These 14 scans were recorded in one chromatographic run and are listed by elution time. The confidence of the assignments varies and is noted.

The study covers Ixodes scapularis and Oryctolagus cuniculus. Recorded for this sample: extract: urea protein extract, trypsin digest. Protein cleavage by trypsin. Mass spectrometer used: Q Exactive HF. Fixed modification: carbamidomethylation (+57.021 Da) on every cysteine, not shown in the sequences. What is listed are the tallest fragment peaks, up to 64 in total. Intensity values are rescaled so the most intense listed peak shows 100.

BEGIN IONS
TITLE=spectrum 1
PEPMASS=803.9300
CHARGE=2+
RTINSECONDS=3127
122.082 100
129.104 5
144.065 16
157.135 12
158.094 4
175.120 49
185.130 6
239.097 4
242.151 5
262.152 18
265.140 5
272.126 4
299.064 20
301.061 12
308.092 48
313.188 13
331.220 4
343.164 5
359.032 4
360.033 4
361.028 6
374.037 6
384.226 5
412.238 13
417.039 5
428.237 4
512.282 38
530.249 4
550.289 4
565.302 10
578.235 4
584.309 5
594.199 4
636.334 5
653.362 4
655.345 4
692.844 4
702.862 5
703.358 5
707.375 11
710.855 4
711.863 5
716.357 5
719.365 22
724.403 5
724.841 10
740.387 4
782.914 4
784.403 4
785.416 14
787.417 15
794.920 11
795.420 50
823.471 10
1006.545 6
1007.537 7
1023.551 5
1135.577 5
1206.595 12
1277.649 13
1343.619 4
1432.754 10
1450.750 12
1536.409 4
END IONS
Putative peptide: ALQAAEAEVAAHNRR
Certainty: 99%
Precursor error: +7.4 ppm | Share of listed intensity explained: 48%
Ions assigned: 175.120: y1, 331.220: y2, 653.362: y5, 724.403: y6, 823.471: y7, 412.238: y7²⁺, 1023.551: y9, 512.282: y9²⁺, 711.863: y13²⁺, 185.130: b2, 313.188: b3, 384.226: b4, 584.309: b6, 655.345: b7, 1432.754: b14, 158.094: y1-NH3, 428.237: y3-NH3, 565.302: y4-NH3, 636.334: y5-NH3, 707.375: y6-NH3, 1135.577: y10-NH3, 1206.595: y11-NH3, 1277.649: y12-NH3, 702.862: y13-H2O²⁺, 703.358: y13-NH3²⁺, 1007.537: b11-H2O, 157.135: a2, 794.920: precursor-H2O²⁺, 795.420: precursor-NH3²⁺, 242.151: internal LQ, 272.126: internal AAE, 343.164: internal AAEA

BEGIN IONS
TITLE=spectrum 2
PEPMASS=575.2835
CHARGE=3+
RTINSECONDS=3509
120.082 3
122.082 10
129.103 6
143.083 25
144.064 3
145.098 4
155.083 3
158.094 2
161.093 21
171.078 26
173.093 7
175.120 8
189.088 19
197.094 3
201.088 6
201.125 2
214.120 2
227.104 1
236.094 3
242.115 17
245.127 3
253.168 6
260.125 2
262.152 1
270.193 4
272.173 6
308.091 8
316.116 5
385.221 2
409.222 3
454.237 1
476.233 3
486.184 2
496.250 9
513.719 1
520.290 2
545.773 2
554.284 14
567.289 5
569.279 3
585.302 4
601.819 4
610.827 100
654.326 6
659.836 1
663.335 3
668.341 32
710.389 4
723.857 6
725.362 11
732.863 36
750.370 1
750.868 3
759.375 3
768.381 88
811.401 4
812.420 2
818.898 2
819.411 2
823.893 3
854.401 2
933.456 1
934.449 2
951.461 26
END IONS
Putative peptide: STAEDIRPEASASFSR
Certainty: 99%
Precursor error: +6.6 ppm | Share of listed intensity explained: 82%
Ions assigned: 175.120: y1, 262.152: y2, 409.222: y3, 496.250: y4, 567.289: y5, 654.326: y6, 725.362: y7, 854.401: y8, 951.461: y9, 476.233: y9²⁺, 554.284: y10²⁺, 610.827: y11²⁺, 668.341: y12²⁺, 732.863: y13²⁺, 768.381: y14²⁺, 818.898: y15²⁺, 189.088: b2, 260.125: b3, 158.094: y1-NH3, 245.127: y2-NH3, 933.456: y9-H2O, 545.773: y10-NH3²⁺, 601.819: y11-H2O²⁺, 723.857: y13-H2O²⁺, 759.375: y14-H2O²⁺, 171.078: b2-H2O, 242.115: b3-H2O, 486.184: b5-H2O, 161.093: a2, 569.279: precursor-H2O³⁺, 145.098: internal TA-CO, 155.083: internal TA-H2O, 173.093: internal TA, 201.088: internal AE, 227.104: internal PE, 270.193: internal IR, 316.116: internal AED, 385.221: internal DIR, 120.082: Imm-F

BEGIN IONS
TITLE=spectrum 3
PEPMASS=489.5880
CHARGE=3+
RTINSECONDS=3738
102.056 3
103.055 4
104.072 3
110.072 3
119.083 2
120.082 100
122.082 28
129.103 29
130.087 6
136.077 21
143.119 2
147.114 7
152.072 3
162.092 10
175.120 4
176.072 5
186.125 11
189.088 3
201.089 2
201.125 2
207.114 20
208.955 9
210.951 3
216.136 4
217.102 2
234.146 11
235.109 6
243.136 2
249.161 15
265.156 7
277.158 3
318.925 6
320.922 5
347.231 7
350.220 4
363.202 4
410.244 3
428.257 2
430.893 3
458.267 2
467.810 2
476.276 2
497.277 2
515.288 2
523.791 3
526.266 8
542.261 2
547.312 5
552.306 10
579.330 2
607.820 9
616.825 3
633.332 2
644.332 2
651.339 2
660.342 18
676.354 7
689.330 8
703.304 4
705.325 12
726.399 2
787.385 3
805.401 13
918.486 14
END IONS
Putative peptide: FSEGKLEEAELSK
Certainty: 99%
Precursor error: +8.3 ppm | Share of listed intensity explained: 62%
Ions assigned: 147.114: y1, 234.146: y2, 347.231: y3, 476.276: y4, 547.312: y5, 676.354: y6, 805.401: y7, 918.486: y8, 523.791: y9²⁺, 552.306: y10²⁺, 616.825: y11²⁺, 660.342: y12²⁺, 235.109: b2, 129.103: y1-H2O, 130.087: y1-NH3, 216.136: y2-H2O, 458.267: y4-H2O, 265.156: y5-H2O²⁺, 787.385: y7-H2O, 607.820: y11-H2O²⁺, 651.339: y12-H2O²⁺, 217.102: b2-H2O, 207.114: a2, 186.125: internal GK, 201.089: internal EA, 201.125: internal LS, 243.136: internal LE, 428.257: internal EGKL, 102.056: Imm-E, 120.082: Imm-F

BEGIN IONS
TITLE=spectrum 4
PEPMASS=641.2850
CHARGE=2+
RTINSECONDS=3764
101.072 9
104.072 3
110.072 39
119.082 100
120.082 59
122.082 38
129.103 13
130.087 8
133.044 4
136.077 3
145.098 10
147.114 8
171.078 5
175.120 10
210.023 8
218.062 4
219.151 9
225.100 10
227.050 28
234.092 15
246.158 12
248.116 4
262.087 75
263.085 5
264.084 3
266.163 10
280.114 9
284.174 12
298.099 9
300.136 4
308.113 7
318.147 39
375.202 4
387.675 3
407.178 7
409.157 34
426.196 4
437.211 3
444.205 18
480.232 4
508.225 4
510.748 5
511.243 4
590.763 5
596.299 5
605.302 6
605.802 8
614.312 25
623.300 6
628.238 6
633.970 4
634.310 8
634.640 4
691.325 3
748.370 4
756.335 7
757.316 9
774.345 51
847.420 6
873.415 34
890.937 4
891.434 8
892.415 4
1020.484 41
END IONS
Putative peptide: TCFVCGLCHK
Certainty: 99%
Precursor error: +7.0 ppm | Share of listed intensity explained: 55%
Ions assigned: 147.114: y1, 284.174: y2, 444.205: y3, 614.312: y5, 774.345: y6, 387.675: y6²⁺, 873.415: y7, 437.211: y7²⁺, 1020.484: y8, 510.748: y8²⁺, 590.763: y9²⁺, 262.087: b2, 409.157: b3, 508.225: b4, 129.103: y1-H2O, 130.087: y1-NH3, 266.163: y2-H2O, 426.196: y3-H2O, 757.316: y6-NH3, 234.092: a2, 480.232: a4, 218.062: internal CG, 298.099: internal CH, 407.178: internal CFV, 110.072: Imm-H, 120.082: Imm-F, 133.044: Imm-C(cam)

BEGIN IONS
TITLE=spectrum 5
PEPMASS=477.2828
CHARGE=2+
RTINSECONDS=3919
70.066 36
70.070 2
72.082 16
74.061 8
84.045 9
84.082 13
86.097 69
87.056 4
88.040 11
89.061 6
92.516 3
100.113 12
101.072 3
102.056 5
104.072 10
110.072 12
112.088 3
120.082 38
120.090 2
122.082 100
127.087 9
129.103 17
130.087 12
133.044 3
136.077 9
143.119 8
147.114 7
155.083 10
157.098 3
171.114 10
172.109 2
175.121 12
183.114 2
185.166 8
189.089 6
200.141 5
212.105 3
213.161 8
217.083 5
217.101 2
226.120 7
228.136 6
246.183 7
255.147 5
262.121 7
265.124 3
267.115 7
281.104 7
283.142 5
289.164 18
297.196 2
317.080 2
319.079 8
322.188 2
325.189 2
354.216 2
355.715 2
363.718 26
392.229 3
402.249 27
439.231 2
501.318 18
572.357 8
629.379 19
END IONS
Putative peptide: LGGPGAVLGGR
Certainty: 99%
Precursor error: +5.9 ppm | Share of listed intensity explained: 48%
Ions assigned: 175.121: y1, 289.164: y3, 402.249: y4, 501.318: y5, 572.357: y6, 629.379: y7, 363.718: y8²⁺, 392.229: y9²⁺, 171.114: b2, 228.136: b3, 325.189: b4, 143.119: a2, 200.141: a3, 297.196: a4, 127.087: internal GP-CO, 155.083: internal GP, 185.166: internal VL-CO, 212.105: internal GGP, 213.161: internal VL, 226.120: internal PGA, 283.142: internal GPGA, 70.066: Imm-P, 72.082: Imm-V, 86.097: Imm-L/I, 112.088: Imm-R-NH3

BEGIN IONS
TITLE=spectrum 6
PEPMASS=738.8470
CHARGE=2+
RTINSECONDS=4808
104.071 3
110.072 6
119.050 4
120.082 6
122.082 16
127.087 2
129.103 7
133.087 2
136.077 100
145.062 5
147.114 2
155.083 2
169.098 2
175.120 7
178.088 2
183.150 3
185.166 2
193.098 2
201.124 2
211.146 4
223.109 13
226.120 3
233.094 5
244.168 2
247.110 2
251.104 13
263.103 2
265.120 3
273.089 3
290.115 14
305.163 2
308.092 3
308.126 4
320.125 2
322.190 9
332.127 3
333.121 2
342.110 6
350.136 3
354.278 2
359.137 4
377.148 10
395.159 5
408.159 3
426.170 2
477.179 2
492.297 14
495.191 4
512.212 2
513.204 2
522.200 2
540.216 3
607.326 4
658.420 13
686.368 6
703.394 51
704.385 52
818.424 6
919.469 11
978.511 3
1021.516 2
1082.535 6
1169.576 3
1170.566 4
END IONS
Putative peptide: GSYSYTDPNGIFR
Certainty: 99%
Precursor error: +7.7 ppm | Share of listed intensity explained: 60%
Ions assigned: 175.120: y1, 322.190: y2, 492.297: y4, 703.394: y6, 818.424: y7, 919.469: y8, 1082.535: y9, 1169.576: y10, 145.062: b2, 308.126: b3, 395.159: b4, 305.163: y2-NH3, 686.368: y6-NH3, 290.115: b3-H2O, 377.148: b4-H2O, 540.216: b5-H2O, 223.109: internal SY-CO, 233.094: internal SY-H2O, 247.110: internal YT-H2O, 251.104: internal SY, 265.120: internal YT, 120.082: Imm-F, 136.077: Imm-Y

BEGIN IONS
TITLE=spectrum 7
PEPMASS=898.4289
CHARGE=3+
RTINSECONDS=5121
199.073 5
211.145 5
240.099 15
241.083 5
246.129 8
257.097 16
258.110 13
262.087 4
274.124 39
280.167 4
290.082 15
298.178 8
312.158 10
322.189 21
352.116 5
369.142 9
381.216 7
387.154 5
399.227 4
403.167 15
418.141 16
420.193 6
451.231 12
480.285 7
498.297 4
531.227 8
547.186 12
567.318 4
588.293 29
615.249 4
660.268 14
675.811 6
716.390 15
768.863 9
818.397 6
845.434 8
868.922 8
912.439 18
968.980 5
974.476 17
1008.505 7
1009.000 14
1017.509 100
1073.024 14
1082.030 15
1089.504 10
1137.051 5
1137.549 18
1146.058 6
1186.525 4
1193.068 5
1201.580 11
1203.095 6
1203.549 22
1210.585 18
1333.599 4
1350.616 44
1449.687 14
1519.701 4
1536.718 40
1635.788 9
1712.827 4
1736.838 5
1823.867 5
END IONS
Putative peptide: LCEQEPLSTVSVFNDEEKHEFR
Certainty: 99%
Precursor error: +7.8 ppm | Share of listed intensity explained: 89%
Ions assigned: 322.189: y2, 451.231: y3, 588.293: y4, 716.390: y5, 845.434: y6, 974.476: y7, 1089.504: y8, 1203.549: y9, 1350.616: y10, 675.811: y10²⁺, 1449.687: y11, 1536.718: y12, 768.863: y12²⁺, 1635.788: y13, 818.397: y13²⁺, 1736.838: y14, 868.922: y14²⁺, 1823.867: y15, 912.439: y15²⁺, 968.980: y16²⁺, 1017.509: y17²⁺, 1082.030: y18²⁺, 1146.058: y19²⁺, 1210.585: y20²⁺, 274.124: b2, 403.167: b3, 531.227: b4, 660.268: b5, 1333.599: y10-NH3, 1519.701: y12-NH3, 1008.505: y17-H2O²⁺, 1009.000: y17-NH3²⁺, 1073.024: y18-H2O²⁺, 1137.051: y19-H2O²⁺, 1137.549: y19-NH3²⁺, 1201.580: y20-H2O²⁺, 246.129: a2, 211.145: internal PL, 240.099: internal EQ-H2O, 258.110: internal EQ, 262.087: internal CE-CO, 280.167: internal PLS-H2O, 290.082: internal CE, 298.178: internal PLS, 369.142: internal EQE-H2O, 387.154: internal EQE, 399.227: internal PLST, 418.141: internal CEQ, 498.297: internal PLSTV, 547.186: internal CEQE

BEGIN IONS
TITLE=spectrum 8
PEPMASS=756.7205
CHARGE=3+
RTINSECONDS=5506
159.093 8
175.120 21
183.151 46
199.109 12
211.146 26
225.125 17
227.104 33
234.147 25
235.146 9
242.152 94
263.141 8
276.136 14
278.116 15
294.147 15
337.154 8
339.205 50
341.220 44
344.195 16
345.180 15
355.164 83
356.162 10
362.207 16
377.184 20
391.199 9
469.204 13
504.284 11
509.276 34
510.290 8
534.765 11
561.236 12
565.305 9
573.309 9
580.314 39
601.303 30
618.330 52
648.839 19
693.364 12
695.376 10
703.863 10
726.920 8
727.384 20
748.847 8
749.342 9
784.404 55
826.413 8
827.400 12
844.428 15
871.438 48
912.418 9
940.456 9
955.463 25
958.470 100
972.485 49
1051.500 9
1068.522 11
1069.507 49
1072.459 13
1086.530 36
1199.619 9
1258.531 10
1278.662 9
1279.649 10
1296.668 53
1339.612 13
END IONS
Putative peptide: LQVYNPEQPLQSSGFAFQSK
Certainty: 99%
Precursor error: +7.7 ppm | Share of listed intensity explained: 88%
Ions assigned: 234.147: y2, 362.207: y3, 509.276: y4, 580.314: y5, 727.384: y6, 784.404: y7, 871.438: y8, 958.470: y9, 1086.530: y10, 1199.619: y11, 1296.668: y12, 648.839: y12²⁺, 242.152: b2, 341.220: b3, 504.284: b4, 618.330: b5, 844.428: b7, 972.485: b8, 344.195: y3-H2O, 345.180: y3-NH3, 940.456: y9-H2O, 1068.522: y10-H2O, 1069.507: y10-NH3, 534.765: y10-H2O²⁺, 1278.662: y12-H2O, 1279.649: y12-NH3, 703.863: y13-H2O²⁺, 225.125: b2-NH3, 601.303: b5-NH3, 826.413: b7-H2O, 827.400: b7-NH3, 955.463: b8-NH3, 183.151: internal PL-CO, 199.109: internal PE-CO, 211.146: internal PL, 227.104: internal PE, 235.146: internal VY-CO, 263.141: internal VY, 276.136: internal FQ, 278.116: internal YN, 337.154: internal PEQ-H2O, 339.205: internal QPL, 355.164: internal PEQ, 377.184: internal VYN, 391.199: internal QVY, 565.305: internal PEQPL, 693.364: internal PEQPLQ

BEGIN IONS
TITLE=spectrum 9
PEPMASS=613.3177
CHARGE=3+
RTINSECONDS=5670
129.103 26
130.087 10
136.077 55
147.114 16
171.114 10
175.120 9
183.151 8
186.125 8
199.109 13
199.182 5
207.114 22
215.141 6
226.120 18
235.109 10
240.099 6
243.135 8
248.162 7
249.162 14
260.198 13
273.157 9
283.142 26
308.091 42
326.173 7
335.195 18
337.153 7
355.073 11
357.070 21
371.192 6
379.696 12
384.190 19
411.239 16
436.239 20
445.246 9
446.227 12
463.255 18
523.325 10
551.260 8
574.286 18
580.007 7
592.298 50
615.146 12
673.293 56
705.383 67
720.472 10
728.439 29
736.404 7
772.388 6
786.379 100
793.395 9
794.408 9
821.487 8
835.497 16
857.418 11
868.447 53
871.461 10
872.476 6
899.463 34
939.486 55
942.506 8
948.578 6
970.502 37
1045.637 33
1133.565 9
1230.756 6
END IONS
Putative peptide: TQDRGDLIAYLEQSTK
Certainty: 99%
Precursor error: +5.2 ppm | Share of listed intensity explained: 60%
Ions assigned: 147.114: y1, 248.162: y2, 335.195: y3, 463.255: y4, 592.298: y5, 705.383: y6, 868.447: y7, 939.486: y8, 673.293: b6, 337.153: b6²⁺, 786.379: b7, 899.463: b8, 970.502: b9, 1133.565: b10, 129.103: y1-H2O, 130.087: y1-NH3, 445.246: y4-H2O, 446.227: y4-NH3, 574.286: y5-H2O, 942.506: a9, 207.114: internal AY-CO, 215.141: internal LE-CO, 235.109: internal AY, 243.135: internal LE, 371.192: internal LEQ, 136.077: Imm-Y

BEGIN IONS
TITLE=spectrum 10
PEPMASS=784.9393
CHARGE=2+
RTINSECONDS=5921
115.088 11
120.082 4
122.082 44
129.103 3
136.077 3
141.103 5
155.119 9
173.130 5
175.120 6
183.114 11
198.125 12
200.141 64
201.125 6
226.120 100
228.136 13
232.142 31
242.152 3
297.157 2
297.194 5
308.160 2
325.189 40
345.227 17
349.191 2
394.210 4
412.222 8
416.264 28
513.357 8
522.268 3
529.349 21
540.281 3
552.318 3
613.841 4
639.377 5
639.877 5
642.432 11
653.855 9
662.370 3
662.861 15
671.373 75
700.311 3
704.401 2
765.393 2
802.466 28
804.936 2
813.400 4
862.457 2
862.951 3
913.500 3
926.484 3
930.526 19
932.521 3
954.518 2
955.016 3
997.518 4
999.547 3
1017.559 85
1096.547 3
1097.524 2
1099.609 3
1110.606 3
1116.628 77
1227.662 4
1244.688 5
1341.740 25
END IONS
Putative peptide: NIPQVSQCILALGR
Certainty: 99%
Precursor error: +8.7 ppm | Share of listed intensity explained: 80%
Ions assigned: 175.120: y1, 232.142: y2, 345.227: y3, 416.264: y4, 529.349: y5, 642.432: y6, 802.466: y7, 930.526: y8, 1017.559: y9, 1116.628: y10, 1244.688: y11, 1341.740: y12, 671.373: y12²⁺, 228.136: b2, 325.189: b3, 552.318: b5, 913.500: y8-NH3, 999.547: y9-H2O, 1099.609: y10-NH3, 1227.662: y11-NH3, 613.841: y11-H2O²⁺, 662.370: y12-H2O²⁺, 662.861: y12-NH3²⁺, 308.160: b3-NH3, 200.141: a2, 297.194: a3, 198.125: internal PQ-CO, 226.120: internal PQ, 242.152: internal ALG, 412.222: internal PQVS, 540.281: internal PQVSQ, 700.311: internal PQVSQC

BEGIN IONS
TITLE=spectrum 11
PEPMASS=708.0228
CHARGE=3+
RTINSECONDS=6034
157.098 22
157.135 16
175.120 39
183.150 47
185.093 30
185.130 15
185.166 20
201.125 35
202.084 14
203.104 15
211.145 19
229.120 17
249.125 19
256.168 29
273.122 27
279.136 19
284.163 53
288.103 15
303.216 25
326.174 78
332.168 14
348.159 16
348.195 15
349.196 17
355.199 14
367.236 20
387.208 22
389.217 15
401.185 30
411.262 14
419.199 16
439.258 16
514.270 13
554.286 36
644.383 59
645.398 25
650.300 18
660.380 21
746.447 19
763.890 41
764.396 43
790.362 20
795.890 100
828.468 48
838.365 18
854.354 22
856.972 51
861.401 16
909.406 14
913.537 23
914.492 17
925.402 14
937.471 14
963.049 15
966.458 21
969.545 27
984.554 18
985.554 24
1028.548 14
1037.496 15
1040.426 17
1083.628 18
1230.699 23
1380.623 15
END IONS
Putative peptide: IAM[+15.9949]SIPIDIDAGMNM[+15.9949]VDRK
Certainty: 55%
Competing matches: IAM[+15.9949]SIPIDIDAGM[+15.9949]NMVDRK (prob. 35%)
The doubt is over which residue is modified.
Ions assigned for the first candidate: 303.216: y2, 966.458: y8, 1037.496: y9, 795.890: y14²⁺, 185.130: b2, 332.168: b3, 419.199: b4, 763.890: y14-CH4SO²⁺, 355.199: b4-CH4SO, 401.185: b4-H2O, 514.270: b5-H2O, 157.135: a2, 764.396: y14-CH4SO²⁺ M+1

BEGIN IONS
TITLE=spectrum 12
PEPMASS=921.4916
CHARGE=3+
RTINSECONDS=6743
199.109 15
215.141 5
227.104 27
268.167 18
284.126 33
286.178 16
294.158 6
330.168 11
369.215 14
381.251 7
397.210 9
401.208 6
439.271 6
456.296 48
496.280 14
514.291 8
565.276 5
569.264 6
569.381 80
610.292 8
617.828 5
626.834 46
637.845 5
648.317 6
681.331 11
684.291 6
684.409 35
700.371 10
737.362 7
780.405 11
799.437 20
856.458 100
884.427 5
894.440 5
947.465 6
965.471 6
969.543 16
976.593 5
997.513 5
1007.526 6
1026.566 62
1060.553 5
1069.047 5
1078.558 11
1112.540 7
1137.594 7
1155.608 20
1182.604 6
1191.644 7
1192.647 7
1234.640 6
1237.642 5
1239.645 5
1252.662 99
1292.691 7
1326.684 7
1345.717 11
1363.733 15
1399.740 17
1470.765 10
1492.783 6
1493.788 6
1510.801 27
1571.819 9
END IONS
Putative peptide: LATLDLAENHLTAFPEGLGDDLPALR
Certainty: 99%
Precursor error: +8.8 ppm | Share of listed intensity explained: 86%
Ions assigned: 456.296: y4, 569.381: y5, 684.409: y6, 799.437: y7, 856.458: y8, 969.543: y9, 1026.566: y10, 1155.608: y11, 1252.662: y12, 626.834: y12²⁺, 1399.740: y13, 700.371: y13²⁺, 1470.765: y14, 1571.819: y15, 1182.604: y22²⁺, 286.178: b3, 514.291: b5, 1078.558: b10, 1191.644: b11, 1292.691: b12, 1363.733: b13, 1510.801: b14, 439.271: y4-NH3, 1137.594: y11-H2O, 1234.640: y12-H2O, 617.828: y12-H2O²⁺, 268.167: b3-H2O, 381.251: b4-H2O, 496.280: b5-H2O, 1060.553: b10-H2O, 637.845: b12-H2O²⁺, 1345.717: b13-H2O, 1492.783: b14-H2O, 199.109: internal PE-CO, 215.141: internal TL, 227.104: internal PE, 284.126: internal PEG, 330.168: internal TLD, 397.210: internal PEGL, 401.208: internal ATLD, 569.264: internal PEGLGD, 1192.647: b11 M+1, 1493.788: b14-H2O M+1

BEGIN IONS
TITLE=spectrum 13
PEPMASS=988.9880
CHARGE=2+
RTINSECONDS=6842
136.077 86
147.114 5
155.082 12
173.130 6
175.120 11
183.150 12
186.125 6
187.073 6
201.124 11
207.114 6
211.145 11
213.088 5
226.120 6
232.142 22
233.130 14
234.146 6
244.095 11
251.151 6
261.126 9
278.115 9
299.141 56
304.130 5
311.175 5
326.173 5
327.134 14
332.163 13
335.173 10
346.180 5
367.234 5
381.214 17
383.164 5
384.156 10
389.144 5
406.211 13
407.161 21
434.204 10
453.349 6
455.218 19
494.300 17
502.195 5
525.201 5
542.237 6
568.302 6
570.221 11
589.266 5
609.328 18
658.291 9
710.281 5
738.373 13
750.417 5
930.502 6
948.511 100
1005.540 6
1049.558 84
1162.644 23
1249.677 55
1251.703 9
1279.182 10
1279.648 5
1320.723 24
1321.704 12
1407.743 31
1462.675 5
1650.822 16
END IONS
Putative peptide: YYGGESASITPLEDLFSK
Certainty: 99%
Precursor error: +10.1 ppm | Share of listed intensity explained: 73%
Ions assigned: 147.114: y1, 234.146: y2, 381.214: y3, 494.300: y4, 609.328: y5, 738.373: y6, 948.511: y8, 1049.558: y9, 1162.644: y10, 1249.677: y11, 1320.723: y12, 1407.743: y13, 1650.822: y16, 327.134: b2, 384.156: b3, 570.221: b5, 930.502: y8-H2O, 710.281: b7-H2O, 299.141: a2, 173.130: internal SI-CO, 183.150: internal PL-CO, 187.073: internal GE, 201.124: internal SI, 211.145: internal PL, 244.095: internal GGE, 278.115: internal YGG, 407.161: internal YGGE, 455.218: internal PLED, 568.302: internal PLEDL, 136.077: Imm-Y

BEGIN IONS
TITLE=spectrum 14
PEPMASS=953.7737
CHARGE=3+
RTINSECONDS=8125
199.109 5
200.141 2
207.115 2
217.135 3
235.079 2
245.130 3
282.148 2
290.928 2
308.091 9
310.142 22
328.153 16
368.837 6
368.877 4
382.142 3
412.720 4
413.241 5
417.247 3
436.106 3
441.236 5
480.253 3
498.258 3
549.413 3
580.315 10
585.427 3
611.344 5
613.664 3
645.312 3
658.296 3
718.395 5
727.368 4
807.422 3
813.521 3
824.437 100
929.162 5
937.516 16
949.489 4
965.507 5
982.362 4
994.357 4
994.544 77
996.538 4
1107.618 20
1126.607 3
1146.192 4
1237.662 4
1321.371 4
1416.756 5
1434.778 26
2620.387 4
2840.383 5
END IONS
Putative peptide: SFM[+15.9949]MDGDMSM[+15.9949]FLPTEIGLPFYLER
Certainty: 30%
Competing matches: SFM[+15.9949]MDGDM[+15.9949]SMFLPTEIGLPFYLER (prob. 30%); SFM[+15.9949]M[+15.9949]DGDMSMFLPTEIGLPFYLER (prob. 25%)
The doubt is over which residue is modified.
Ions assigned for the first candidate: 417.247: y3, 580.315: y4, 727.368: y5, 824.437: y6, 412.720: y6²⁺, 937.516: y7, 994.544: y8, 1107.618: y9, 1434.778: y12, 382.142: b3, 282.148: y4-NH3²⁺, 1416.756: y12-H2O, 207.115: a2, 199.109: internal PT, 217.135: internal PF-CO, 245.130: internal PF, 310.142: internal PTE-H2O, 328.153: internal PTE, 413.241: internal EIGL, 441.236: internal LPTE, 498.258: internal PTEIG, 611.344: internal PTEIGL